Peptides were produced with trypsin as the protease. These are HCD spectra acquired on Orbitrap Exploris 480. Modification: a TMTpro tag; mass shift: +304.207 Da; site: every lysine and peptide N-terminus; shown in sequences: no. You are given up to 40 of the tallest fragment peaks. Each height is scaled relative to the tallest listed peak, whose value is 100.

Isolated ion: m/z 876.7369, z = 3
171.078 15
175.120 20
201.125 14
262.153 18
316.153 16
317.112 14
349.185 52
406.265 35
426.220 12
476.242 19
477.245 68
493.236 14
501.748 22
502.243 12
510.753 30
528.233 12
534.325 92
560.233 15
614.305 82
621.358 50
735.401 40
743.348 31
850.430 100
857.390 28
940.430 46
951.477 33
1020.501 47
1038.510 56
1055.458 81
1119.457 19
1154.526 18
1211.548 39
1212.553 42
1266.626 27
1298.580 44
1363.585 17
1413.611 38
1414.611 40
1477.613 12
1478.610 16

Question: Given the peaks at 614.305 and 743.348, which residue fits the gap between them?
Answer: For a gap of 129.043, the match is glutamate (E), with residue mass 129.043.

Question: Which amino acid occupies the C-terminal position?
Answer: R, that is, arginine.

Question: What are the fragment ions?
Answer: y1 +R = 175.120; y2 +S = 262.153; y3 +S = 349.185; y4 +Q = 477.245; y5 +H = 614.305; y6 +E = 743.348; y7 +N = 857.390; y9 +DM(+15.99) = 1119.457; y9^2 = 560.233; y13 = 1477.613; b1 +T = 406.265; b2 +Q = 534.325; b3 +S = 621.358; b4 +N = 735.401; b5 +D = 850.430; b6 +T = 951.477; b7 +S = 1038.510; b9 +LD = 1266.626; y8-CH4SO = 940.430; y9-CH4SO = 1055.458; y9-CH4SO^2 = 528.233; y10-CH4SO = 1154.526; y11-CH4SO = 1211.548; y12-CH4SO = 1298.580; y13-CH4SO = 1413.611; b7-H2O = 1020.501; internal SL = 201.125; internal SLD = 316.153; internal SND = 317.112; y11-CH4SO+i = 1212.553; y13-CH4SO+i = 1414.611; y13+i = 1478.610

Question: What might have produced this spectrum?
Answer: TQSNDTSLDSGVDM(+15.99)NEHQSSR
Probability: 0.99

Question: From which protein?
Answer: Protein FAM171B (Fam171b, Q14CH0), residues 696 to 716.

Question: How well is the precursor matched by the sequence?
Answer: The expected m/z is 876.7303, making the error +7.6 ppm.

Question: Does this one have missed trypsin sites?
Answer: Count: 0.

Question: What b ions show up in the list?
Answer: b1, b2, b3, b4, b5, b6, b7 and b9.